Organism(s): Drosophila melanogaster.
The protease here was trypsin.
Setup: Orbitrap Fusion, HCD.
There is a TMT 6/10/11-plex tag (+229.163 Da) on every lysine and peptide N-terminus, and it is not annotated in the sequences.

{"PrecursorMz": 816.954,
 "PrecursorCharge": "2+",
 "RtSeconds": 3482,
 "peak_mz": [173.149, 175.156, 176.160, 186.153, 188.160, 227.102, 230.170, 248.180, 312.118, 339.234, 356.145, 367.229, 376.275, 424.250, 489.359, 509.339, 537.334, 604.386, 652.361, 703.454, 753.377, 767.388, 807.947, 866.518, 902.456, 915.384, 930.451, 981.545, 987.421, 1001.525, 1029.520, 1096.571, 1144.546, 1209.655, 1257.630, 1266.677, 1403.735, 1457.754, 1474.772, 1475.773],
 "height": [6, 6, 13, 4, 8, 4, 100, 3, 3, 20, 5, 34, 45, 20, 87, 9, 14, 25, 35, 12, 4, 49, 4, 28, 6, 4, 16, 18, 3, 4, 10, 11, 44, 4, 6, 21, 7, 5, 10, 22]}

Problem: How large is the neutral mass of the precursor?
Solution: Subtract 1.00728 from the m/z and multiply the result by 2: 1631.893 Da.

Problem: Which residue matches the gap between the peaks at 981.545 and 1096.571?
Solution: Gap 115.026: aspartate (D), residue mass 115.027.

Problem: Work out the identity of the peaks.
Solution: tag ion = 230.170; y2 = 489.359; b5 = 767.388; y1 = 376.275; b8 = 1144.546; b4 = 652.361; b1 = 367.229; y5 = 866.518; y3 = 604.386; y9 = 1266.677; b2 = 424.250; a1 = 339.234; y6 = 981.545; b6 = 930.451; b3 = 537.334; y4 = 703.454; y7 = 1096.571; b7 = 1029.520; a3 = 509.339; b9 = 1257.630; a6 = 902.456; a7 = 1001.525; parent-H2O++ = 807.947; y8 = 1209.655

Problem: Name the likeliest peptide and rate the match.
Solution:
1. HGIDDYVDIK (0.99)

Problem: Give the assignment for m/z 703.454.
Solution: The signal at m/z 703.454 is annotated y4: the last 4 residues (VDIK), charge 1+.

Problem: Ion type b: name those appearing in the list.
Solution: b1, b2, b3, b4, b5, b6, b7, b8 and b9.